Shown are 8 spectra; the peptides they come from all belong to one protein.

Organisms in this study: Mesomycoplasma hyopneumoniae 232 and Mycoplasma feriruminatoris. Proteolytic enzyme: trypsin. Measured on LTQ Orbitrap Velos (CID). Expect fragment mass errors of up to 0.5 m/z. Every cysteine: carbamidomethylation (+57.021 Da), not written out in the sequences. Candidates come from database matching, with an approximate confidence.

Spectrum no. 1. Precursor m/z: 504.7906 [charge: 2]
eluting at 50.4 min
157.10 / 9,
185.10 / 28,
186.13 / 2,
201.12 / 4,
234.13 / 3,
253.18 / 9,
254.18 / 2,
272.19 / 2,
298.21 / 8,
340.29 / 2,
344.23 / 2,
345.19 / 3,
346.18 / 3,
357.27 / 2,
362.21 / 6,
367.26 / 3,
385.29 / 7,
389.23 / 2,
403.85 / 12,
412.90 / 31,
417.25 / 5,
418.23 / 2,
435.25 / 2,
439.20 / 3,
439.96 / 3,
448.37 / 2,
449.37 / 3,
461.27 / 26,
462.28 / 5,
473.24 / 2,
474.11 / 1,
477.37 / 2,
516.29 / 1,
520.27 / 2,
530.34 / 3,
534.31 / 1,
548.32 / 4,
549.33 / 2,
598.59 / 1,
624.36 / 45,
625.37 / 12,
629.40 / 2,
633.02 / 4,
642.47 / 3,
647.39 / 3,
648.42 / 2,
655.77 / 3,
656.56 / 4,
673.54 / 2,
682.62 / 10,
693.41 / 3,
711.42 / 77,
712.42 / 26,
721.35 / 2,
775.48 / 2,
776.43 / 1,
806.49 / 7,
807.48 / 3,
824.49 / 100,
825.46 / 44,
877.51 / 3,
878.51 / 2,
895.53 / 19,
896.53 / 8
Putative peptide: IALSYVQSK
ID confidence: 0.99
Ion assignments: 157.10 a2, 185.10 b2, 234.13 y2, 298.21 b3, 344.23 y3-18, 345.19 y3-17, 362.21 y3, 367.26 b4-18, 385.29 b4, 403.85 y7-18^2, 412.90 y7^2, 448.37 y8^2, 461.27 y4, 462.28 y4 M+1, 530.34 b5-18, 548.32 b5, 549.33 b5 M+1, 624.36 y5, 625.37 y5 M+1, 629.40 b6-18, 647.39 b6, 693.41 y6-18, 711.42 y6, 712.42 y6 M+1, 775.48 b7, 776.43 b7 M+1, 806.49 y7-18, 824.49 y7, 825.46 y7 M+1, 877.51 y8-18, 895.53 y8, 896.53 y8 M+1

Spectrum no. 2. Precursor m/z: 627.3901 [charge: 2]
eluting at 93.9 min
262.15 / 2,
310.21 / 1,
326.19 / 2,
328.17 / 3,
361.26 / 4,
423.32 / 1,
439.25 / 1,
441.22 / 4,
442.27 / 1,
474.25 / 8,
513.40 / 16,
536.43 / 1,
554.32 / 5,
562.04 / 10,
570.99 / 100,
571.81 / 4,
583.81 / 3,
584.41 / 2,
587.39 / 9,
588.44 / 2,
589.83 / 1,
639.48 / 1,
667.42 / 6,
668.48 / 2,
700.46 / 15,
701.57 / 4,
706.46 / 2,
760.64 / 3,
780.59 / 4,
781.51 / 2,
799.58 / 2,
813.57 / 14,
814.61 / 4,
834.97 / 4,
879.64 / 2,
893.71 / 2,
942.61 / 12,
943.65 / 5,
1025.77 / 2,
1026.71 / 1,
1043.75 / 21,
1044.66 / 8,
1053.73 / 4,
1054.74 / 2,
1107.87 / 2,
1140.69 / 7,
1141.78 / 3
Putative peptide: IPTELLLIVDK
ID confidence: 0.99
Ion assignments: 262.15 y2, 361.26 y3, 441.22 b4, 442.27 b4 M+1, 474.25 y4, 513.40 y9-18^2, 554.32 b5, 562.04 y10-18^2, 570.99 y10^2, 587.39 y5, 588.44 y5 M+1, 667.42 b6, 668.48 b6 M+1, 700.46 y6, 701.57 y6 M+1, 780.59 b7, 781.51 b7 M+1, 813.57 y7, 814.61 y7 M+1, 942.61 y8, 943.65 y8 M+1, 1043.75 y9, 1044.66 y9 M+1, 1140.69 y10, 1141.78 y10 M+1

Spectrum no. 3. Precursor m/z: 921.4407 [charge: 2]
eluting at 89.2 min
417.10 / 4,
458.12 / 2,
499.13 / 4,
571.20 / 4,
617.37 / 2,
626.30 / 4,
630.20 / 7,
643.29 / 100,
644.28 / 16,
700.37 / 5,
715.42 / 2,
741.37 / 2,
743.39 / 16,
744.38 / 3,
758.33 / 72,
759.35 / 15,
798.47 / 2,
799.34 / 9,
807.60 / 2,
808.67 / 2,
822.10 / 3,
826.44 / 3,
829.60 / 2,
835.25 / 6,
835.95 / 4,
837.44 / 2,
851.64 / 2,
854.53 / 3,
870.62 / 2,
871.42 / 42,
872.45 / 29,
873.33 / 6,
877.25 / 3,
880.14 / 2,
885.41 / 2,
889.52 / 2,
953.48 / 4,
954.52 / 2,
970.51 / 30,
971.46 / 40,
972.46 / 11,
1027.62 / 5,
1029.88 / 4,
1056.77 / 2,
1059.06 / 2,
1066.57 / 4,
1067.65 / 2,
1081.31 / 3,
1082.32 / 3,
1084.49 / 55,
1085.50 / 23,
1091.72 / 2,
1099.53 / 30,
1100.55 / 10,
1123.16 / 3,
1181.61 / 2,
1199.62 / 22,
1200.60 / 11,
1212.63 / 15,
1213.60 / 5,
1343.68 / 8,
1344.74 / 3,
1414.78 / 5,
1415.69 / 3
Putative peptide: GDPSAAMLEVLDPEQNR
ID confidence: 0.99
Ion assignments: 417.10 y3, 499.13 b6, 626.30 y5-17, 630.20 b7, 643.29 y5, 644.28 y5 M+1, 741.37 y6-17, 743.39 b8, 744.38 b8 M+1, 758.33 y6, 759.35 y6 M+1, 871.42 y7, 970.51 y8, 971.46 b10, 972.46 b10 M+1, 1066.57 b11-18, 1067.65 b11-18 M+1, 1084.49 b11, 1085.50 b11 M+1, 1099.53 y9, 1100.55 y9 M+1, 1181.61 b12-18, 1199.62 b12, 1200.60 b12 M+1, 1212.63 y10, 1213.60 y10 M+1, 1343.68 y11, 1344.74 y11 M+1, 1414.78 y12, 1415.69 y12 M+1

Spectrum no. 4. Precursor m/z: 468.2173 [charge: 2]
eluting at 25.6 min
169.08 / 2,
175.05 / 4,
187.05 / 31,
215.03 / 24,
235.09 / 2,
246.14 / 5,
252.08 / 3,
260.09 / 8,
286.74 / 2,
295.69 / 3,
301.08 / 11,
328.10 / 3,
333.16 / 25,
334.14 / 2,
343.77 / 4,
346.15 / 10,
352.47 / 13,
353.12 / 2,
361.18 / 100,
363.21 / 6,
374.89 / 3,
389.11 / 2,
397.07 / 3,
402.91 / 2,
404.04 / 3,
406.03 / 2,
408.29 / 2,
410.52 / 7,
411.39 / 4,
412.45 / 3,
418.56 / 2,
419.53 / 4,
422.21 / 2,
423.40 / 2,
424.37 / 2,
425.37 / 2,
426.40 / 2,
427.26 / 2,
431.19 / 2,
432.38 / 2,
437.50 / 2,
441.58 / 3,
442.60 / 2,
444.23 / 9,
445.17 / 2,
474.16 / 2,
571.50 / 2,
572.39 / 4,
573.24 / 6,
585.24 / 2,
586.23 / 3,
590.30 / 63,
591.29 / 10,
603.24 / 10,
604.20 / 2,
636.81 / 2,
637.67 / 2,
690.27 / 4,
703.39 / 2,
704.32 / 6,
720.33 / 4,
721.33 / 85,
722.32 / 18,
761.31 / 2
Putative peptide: DVMQESAR
ID confidence: 0.99
Ion assignments: 175.05 y1, 187.05 a2, 215.03 b2, 246.14 y2, 295.69 y5^2, 328.10 b3-18, 333.16 y3, 346.15 b3, 361.18 y6^2, 444.23 y4-18, 474.16 b4, 573.24 y5-17, 586.23 b5-17, 590.30 y5, 591.29 y5 M+1, 603.24 b5, 604.20 b5 M+1, 690.27 b6, 704.32 y6-17, 721.33 y6, 722.32 y6 M+1

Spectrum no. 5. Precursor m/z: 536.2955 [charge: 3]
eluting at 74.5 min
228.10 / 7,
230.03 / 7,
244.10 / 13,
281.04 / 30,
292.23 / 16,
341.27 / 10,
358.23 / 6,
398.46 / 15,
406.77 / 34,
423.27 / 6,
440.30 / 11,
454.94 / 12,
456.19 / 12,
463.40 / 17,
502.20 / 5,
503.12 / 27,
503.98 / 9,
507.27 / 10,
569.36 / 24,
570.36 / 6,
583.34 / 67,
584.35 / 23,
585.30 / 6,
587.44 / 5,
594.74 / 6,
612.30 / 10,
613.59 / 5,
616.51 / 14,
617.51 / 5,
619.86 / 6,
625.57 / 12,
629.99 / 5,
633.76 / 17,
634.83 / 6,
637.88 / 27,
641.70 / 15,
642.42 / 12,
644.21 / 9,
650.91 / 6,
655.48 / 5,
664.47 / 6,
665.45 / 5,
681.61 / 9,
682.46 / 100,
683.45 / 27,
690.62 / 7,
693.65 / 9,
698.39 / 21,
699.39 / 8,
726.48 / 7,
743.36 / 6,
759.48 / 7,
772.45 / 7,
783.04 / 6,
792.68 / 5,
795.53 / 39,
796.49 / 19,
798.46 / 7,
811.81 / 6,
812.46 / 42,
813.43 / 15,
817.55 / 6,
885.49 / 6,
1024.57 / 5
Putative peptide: VQLVELINDPQNPK
ID confidence: 0.90
Ion assignments: 228.10 b2, 244.10 y2, 292.23 y5^2, 341.27 b3, 358.23 y3, 398.46 b7^2, 406.77 y7^2, 423.27 b4-17, 440.30 b4, 463.40 y8^2, 569.36 b5, 570.36 b5 M+1, 583.34 y5, 616.51 b11-18^2, 625.57 b11^2, 633.76 y11^2, 664.47 b6-18, 682.46 b6 or b12^2, 690.62 y12^2, 698.39 y6, 699.39 y6 M+1, 795.53 b7, 796.49 b7 M+1, 812.46 y7, 813.43 y7 M+1, 1024.57 b9

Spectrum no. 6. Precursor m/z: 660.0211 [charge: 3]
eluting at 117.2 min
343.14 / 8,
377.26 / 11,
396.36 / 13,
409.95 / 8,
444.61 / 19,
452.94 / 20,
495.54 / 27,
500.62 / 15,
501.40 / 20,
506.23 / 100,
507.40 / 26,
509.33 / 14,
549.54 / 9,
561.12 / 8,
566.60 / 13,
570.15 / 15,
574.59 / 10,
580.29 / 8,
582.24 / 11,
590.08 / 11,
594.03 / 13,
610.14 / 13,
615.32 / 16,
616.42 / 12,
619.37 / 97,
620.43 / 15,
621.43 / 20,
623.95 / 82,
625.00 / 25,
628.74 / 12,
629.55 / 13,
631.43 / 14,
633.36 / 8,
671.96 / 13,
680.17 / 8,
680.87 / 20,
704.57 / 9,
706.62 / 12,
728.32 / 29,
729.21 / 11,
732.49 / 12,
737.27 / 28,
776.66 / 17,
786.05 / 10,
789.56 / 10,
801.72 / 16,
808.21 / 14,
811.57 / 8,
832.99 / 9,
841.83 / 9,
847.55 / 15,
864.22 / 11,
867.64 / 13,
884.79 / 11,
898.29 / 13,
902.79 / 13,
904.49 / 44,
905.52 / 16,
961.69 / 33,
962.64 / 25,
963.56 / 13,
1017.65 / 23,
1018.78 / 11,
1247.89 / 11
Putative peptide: SPEIHINLINDLLEMAR
ID confidence: 0.99
Ion assignments: 377.26 y3, 396.36 b7^2, 452.94 b8^2, 506.23 y4, 507.40 y4 M+1, 509.33 b9^2, 566.60 b10^2, 619.37 y5, 620.43 y5 M+1, 623.95 b11^2, 732.49 y6, 737.27 b13^2, 776.66 y13^2, 801.72 b14^2, 832.99 y14^2, 847.55 y7, 902.79 b16^2, 904.49 b8, 905.52 b8 M+1, 961.69 y8, 962.64 y8 M+1, 1017.65 b9, 1018.78 b9 M+1

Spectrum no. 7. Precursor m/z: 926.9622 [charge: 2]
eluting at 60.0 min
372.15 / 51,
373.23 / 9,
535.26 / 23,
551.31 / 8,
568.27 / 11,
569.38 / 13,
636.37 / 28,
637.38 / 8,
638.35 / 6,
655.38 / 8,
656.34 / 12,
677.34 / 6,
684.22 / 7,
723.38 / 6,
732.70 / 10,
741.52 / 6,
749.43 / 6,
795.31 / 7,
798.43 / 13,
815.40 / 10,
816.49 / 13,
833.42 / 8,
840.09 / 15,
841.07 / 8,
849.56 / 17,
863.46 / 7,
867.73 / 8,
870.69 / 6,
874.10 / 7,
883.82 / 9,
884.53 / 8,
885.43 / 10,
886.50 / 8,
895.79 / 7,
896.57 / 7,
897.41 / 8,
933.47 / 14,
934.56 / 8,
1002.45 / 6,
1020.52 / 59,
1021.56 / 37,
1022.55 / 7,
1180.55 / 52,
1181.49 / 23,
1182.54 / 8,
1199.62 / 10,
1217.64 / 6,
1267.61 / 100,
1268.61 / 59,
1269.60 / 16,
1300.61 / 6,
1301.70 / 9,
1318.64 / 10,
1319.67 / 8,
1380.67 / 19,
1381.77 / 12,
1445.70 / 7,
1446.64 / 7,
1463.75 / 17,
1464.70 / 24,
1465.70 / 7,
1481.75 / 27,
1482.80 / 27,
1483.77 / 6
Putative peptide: GVTNTLSCSPSLTYPQK
ID confidence: 0.99
Ion assignments: 372.15 b4 or y3, 535.26 y4, 568.27 b6-18, 569.38 b6-17, 636.37 y5, 637.38 y5 M+1, 655.38 b7-18, 656.34 b7-17, 741.52 y13^2, 749.43 y6, 798.43 y14^2, 815.40 b8-18, 833.42 b8, 840.09 y15-18^2, 933.47 y8, 934.56 y8 M+1, 1002.45 y9-18, 1020.52 y9, 1021.56 y9 M+1, 1180.55 y10, 1181.49 y10 M+1, 1199.62 b12-18, 1217.64 b12, 1267.61 y11, 1268.61 y11 M+1, 1300.61 b13-18, 1318.64 b13, 1319.67 b13 M+1, 1380.67 y12, 1381.77 y12 M+1, 1463.75 y13-18 or b14-18, 1464.70 y13-17 or b14-17, 1481.75 y13, 1482.80 y13 M+1

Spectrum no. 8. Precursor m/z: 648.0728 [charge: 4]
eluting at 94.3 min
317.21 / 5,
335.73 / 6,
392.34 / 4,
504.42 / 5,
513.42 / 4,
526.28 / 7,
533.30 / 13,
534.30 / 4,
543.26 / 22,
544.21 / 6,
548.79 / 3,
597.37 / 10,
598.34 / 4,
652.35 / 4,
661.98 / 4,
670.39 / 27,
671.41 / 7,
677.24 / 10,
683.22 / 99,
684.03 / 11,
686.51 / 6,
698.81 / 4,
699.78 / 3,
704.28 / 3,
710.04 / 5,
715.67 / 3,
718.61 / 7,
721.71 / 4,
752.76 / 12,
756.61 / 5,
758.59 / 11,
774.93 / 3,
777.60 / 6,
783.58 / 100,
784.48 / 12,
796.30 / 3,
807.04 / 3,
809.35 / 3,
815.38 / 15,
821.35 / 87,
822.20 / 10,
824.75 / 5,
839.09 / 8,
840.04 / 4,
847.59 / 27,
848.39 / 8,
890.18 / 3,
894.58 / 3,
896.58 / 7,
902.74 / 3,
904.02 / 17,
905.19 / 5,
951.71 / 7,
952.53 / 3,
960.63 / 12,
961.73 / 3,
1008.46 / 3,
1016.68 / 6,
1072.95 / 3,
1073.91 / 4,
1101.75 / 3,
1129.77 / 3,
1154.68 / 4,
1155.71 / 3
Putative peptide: KLGEDSRYEDEIEELLHSELGK
ID confidence: 0.99
Ion assignments: 317.21 y3, 335.73 y6^2, 526.28 b5-17, 533.30 y5, 534.30 y5 M+1, 543.26 b5, 544.21 b5 M+1, 597.37 b10^2, 652.35 y6-18, 661.98 b11^2, 670.39 y6, 671.41 y6 M+1, 683.22 y17^3, 756.61 y13^2, 783.58 y7 or y20^3, 815.38 b21^3 or y21-18^3, 821.35 y14^2 or y21^3, 847.59 b14^2, 896.58 y8, 904.02 b15^2, 960.63 b16^2, 1154.68 y10, 1155.71 y10 M+1

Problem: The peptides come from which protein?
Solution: Lon protease (lon, Q600B5, Mesomycoplasma hyopneumoniae).

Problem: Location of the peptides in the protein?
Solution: VQLVELINDPQNPK (154-167), SPEIHINLINDLLEMAR (182-198), IPTELLLIVDK (205-215), GVTNTLSCSPSLTYPQK (230-246), KLGEDSRYEDEIEELLHSELGK (306-327), GDPSAAMLEVLDPEQNR (532-548), DVMQESAR (731-738), IALSYVQSK (739-747).

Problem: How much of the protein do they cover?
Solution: 13% coverage, from 115 of 870 residues.